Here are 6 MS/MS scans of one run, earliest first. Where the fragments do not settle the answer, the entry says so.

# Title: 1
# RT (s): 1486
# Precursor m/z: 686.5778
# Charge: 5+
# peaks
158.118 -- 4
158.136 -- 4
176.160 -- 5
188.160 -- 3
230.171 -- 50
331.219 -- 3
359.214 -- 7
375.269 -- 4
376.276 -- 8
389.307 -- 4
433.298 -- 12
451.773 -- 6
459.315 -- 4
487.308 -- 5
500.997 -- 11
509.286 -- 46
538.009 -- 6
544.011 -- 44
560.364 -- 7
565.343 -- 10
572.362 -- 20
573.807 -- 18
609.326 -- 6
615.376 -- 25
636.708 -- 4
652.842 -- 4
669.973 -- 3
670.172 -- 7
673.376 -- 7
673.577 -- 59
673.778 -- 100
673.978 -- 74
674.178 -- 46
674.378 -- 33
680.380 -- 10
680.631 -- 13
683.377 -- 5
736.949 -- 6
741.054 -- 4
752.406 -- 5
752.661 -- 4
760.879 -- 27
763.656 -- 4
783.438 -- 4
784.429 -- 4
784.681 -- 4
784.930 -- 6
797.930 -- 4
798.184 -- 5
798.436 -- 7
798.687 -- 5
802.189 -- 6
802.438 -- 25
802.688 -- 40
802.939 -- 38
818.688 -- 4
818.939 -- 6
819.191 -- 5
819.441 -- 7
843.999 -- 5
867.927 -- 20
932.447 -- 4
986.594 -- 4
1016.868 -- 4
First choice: (tmt)-EGK(tmt)EDEASTDVDEK(tmt)PK(tmt)ETM(ox)K(tmt) selected as M+1 (confidence 95%)
Calculated mass: 3426.8414 Da | Source protein: Monocarboxylate transporter 1 (Slc16a1, P53986)
What each peak is: 230.171: cleaved tag, 331.219: a1+, 359.214: b1+, 376.276: y1+, 451.773: b4++, 459.315: y2-CH4SO+, 509.286: b5++, 560.364: y3-CH4SO+, 565.343: y8+++, 573.807: b6++, 609.326: b7++, 636.708: y10+++, 652.842: b8++, 673.577: prec-CH4SO^5, 673.778: prec-CH4SO^5 M+1, 673.978: prec-CH4SO^5 M+2, 674.178: prec-CH4SO^5 M+3, 741.054: b14+++, 760.879: b10++, 867.927: b12++, 932.447: b13++

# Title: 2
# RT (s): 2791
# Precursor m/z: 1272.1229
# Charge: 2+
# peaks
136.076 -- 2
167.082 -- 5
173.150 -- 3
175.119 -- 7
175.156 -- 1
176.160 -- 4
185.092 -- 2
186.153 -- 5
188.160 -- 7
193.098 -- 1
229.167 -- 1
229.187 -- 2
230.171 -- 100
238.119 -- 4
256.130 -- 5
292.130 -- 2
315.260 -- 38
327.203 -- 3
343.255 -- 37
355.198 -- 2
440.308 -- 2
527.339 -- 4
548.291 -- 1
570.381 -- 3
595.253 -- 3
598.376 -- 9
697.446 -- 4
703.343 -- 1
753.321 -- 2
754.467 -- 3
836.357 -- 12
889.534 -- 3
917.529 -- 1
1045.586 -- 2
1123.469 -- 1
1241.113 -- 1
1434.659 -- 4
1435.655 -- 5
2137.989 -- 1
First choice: (tmt)-IPSAVGYQPTLATDM(ox)GTM(diox)QER (confidence 75%) / (tmt)-IPSAVGYQP(ox)TLATDMGTM(diox)QER (confidence 10%) / anything else (confidence 15%)
The fragments leave the site open.
Source protein: ATP synthase F(1) complex catalytic subunit beta, mitochondrial (Atp5f1b, P56480)
What each peak is for the leading candidate: 136.076: Imm-Y, 175.119: y1+, 230.171: cleaved tag, 238.119: internal PSA-H2O, 256.130: internal PSA, 315.260: a1+, 343.255: b1+, 355.198: internal PSAV, 440.308: b2+, 527.339: b3+, 570.381: a4+, 595.253: y4+, 598.376: b4+, 697.446: b5+, 753.321: y6+, 754.467: b6+, 836.357: y7-CH4SO+, 889.534: a7+, 917.529: b7+, 1045.586: b8+, 1123.469: y10-CH4SO+, 1434.659: y13-CH4SO+, 1435.655: y13-CH4SO+ M+1

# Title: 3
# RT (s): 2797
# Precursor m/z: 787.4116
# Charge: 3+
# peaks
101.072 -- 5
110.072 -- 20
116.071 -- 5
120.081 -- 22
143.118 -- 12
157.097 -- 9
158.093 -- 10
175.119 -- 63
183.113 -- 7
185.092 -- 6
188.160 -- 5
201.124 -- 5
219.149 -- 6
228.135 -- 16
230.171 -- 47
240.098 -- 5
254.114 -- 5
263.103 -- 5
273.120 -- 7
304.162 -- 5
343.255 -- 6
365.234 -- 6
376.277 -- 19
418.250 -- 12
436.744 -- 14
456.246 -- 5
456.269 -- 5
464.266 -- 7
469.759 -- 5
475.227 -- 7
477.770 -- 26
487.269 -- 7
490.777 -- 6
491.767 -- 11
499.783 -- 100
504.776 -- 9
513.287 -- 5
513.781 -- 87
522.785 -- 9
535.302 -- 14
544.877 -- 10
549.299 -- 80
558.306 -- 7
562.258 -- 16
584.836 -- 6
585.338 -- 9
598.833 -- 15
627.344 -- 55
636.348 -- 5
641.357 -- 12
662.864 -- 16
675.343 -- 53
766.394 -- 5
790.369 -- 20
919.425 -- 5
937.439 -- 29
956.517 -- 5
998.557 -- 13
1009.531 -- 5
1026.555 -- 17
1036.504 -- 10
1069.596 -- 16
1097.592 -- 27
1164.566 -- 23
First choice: unidentified

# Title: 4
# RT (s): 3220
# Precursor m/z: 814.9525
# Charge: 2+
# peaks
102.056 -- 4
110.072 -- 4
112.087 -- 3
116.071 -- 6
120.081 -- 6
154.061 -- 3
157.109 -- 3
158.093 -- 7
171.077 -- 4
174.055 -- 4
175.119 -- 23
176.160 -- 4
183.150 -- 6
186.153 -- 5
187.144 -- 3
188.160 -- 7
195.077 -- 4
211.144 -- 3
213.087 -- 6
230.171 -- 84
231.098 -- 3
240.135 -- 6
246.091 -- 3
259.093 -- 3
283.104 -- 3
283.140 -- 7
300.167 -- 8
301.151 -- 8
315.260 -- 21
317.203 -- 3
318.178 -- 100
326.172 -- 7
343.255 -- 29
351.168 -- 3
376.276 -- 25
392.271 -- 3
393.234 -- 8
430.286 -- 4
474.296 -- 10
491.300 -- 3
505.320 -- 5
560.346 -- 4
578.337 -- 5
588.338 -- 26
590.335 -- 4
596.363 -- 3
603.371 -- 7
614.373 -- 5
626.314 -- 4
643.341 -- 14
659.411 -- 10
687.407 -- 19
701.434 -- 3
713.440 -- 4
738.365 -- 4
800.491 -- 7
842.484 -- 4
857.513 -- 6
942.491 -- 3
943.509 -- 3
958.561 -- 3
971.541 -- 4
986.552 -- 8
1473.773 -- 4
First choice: (tmt)-IMNVIGEPIDE(me)R (confidence 90%)
Calculated mass: 1627.8806 Da | Precursor mass error: +6.0 ppm | Source protein: ATP synthase F(1) complex catalytic subunit beta, mitochondrial (Atp5f1b, P56480)
What each peak is: 102.056: Imm-E, 112.087: Imm-R-NH3, 157.109: y1-H2O+, 158.093: y1-NH3+, 175.119: y1+, 183.150: internal PI-CO, 211.144: internal PI, 230.171: cleaved tag, 231.098: internal DE(me)-CO, 246.091: internal MN, 259.093: internal DE(me), 300.167: y2-H2O+, 301.151: y2-NH3+, 315.260: a1+, 318.178: y2+, 326.172: internal PID, 343.255: b1+, 474.296: b2+, 560.346: a3+, 588.338: b3+, 626.314: y5-NH3+, 643.341: y5+, 659.411: a4+, 687.407: b4+, 800.491: b5+, 857.513: b6+, 942.491: y8+, 958.561: a7+, 986.552: b7+

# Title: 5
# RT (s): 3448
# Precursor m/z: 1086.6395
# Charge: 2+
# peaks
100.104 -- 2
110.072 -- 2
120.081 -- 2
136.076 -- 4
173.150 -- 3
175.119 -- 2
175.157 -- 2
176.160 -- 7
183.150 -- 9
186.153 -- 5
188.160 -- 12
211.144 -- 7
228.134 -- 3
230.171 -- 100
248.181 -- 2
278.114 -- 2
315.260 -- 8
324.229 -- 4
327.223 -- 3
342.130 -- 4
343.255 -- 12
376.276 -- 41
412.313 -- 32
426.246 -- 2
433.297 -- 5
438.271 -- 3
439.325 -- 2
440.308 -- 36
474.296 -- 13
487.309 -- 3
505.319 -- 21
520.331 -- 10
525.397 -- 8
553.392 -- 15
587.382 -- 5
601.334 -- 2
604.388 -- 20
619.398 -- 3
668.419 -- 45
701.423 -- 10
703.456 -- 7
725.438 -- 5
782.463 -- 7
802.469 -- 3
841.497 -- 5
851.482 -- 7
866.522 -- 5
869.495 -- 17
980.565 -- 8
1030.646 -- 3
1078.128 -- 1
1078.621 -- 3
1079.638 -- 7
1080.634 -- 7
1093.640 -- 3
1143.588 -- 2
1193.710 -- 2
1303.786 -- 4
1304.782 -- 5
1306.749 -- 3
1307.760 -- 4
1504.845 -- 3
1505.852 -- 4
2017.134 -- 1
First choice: (tmt)-PIIDGGSPIINYVVEK(tmt) (confidence 99%)
Calculated mass: 2171.2608 Da | Precursor mass error: +1.7 ppm | Source protein: Titin (Ttn, A2ASS6)
What each peak is: 136.076: Imm-Y, 183.150: internal PI-CO, 211.144: internal PI, 228.134: internal IN, 230.171: cleaved tag, 278.114: internal NY, 324.229: internal PII, 327.223: b1+, 376.276: y1+, 412.313: a2+, 438.271: internal PIIN, 440.308: b2+, 487.309: y2-H2O+, 505.319: y2+, 525.397: a3+, 553.392: b3+, 601.334: internal PIINY, 604.388: y3+, 668.419: b4+, 703.456: y4+, 725.438: b5+, 782.463: b6+, 841.497: a7+, 851.482: b7-H2O+, 866.522: y5+, 869.495: b7+, 980.565: y6+, 1078.128: prec-NH3++, 1078.621: prec-NH3++ M+1, 1079.638: b9+, 1080.634: b9+ M+1, 1093.640: y7+, 1303.786: y9+, 1304.782: y9+ M+1, 1306.749: b11+, 1307.760: b11+ M+1

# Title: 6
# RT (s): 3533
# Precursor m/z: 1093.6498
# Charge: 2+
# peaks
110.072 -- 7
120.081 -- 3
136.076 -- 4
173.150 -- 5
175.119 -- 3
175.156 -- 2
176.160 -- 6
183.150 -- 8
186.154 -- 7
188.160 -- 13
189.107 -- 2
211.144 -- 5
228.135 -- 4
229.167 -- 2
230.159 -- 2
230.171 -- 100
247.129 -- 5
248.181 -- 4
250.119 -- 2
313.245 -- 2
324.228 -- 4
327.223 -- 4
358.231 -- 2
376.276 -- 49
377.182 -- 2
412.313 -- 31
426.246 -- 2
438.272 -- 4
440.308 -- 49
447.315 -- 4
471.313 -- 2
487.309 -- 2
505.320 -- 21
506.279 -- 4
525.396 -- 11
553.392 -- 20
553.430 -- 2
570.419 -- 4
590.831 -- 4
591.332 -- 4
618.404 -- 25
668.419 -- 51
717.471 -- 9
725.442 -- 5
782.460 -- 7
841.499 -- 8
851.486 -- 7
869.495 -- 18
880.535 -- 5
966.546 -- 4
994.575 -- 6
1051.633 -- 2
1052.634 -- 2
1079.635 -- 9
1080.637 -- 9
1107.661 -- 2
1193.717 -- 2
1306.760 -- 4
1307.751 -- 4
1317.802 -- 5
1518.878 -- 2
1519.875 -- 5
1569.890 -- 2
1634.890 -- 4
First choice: (tmt)-PLIDGGSPIINYVIEK(tmt) (confidence 99%)
Calculated mass: 2185.2764 Da | Precursor mass error: +4.0 ppm | Source protein: Titin (Ttn, A2ASS6)
What each peak is: 136.076: Imm-Y, 183.150: internal PI-CO, 211.144: internal PI, 228.135: internal IN, 230.171: cleaved tag, 324.228: internal PII, 327.223: b1+, 376.276: y1+, 377.182: internal NYV, 412.313: a2+, 438.272: internal PIIN, 440.308: b2+, 487.309: y2-H2O+, 505.320: y2+, 525.396: a3+, 553.392: b3+, 618.404: y3+, 668.419: b4+, 717.471: y4+, 725.442: b5+, 782.460: b6+, 841.499: a7+, 851.486: b7-H2O+, 869.495: b7+, 880.535: y5+, 966.546: b8+, 994.575: y6+, 1051.633: a9+, 1052.634: a9+ M+1, 1079.635: b9+, 1080.637: b9+ M+1, 1107.661: y7+, 1306.760: b11+, 1317.802: y9+, 1518.878: y12+

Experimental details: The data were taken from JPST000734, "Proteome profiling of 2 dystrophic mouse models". The sample originates from Mus musculus. Proteolysis: trypsin. Acquired on Q Exactive with HCD.